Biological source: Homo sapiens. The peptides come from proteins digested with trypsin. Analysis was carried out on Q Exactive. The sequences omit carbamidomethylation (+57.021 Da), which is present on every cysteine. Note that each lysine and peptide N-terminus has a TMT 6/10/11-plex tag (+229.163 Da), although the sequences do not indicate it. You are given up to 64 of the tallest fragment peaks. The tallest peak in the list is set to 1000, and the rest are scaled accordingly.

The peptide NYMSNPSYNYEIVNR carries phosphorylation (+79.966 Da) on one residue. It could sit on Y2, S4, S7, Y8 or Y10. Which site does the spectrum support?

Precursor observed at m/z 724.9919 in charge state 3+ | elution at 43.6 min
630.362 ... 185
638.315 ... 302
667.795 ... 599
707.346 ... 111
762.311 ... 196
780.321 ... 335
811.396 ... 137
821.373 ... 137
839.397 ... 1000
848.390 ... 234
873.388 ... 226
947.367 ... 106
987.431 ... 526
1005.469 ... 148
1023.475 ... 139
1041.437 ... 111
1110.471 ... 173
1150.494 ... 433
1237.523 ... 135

It is on Y10, making the peptide NYMSNPSYNY(ph)EIVNR. Supporting ion data: y6 at 873.388 and y7 at 987.431. Fit: Y10, not Y8. With the modification on Y10 there is a fit to y6 at 873.388, y7 at 987.431 and y8 at 1150.494; with it on S7 there is not. The ion evidence from y10^2 at 667.795, b5 at 839.397 and y7 at 987.431 matches a modified Y10 and not a modification on S4.

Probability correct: 99%
Fragment matches: 630.362 -> y5; 638.315 -> b3; 667.795 -> y10^2; 707.346 -> b4-H2O; 811.396 -> a5; 821.373 -> b5-H2O; 839.397 -> b5; 873.388 -> y6; 987.431 -> y7; 1005.469 -> b7-H2O; 1023.475 -> b7; 1150.494 -> y8; 1237.523 -> y9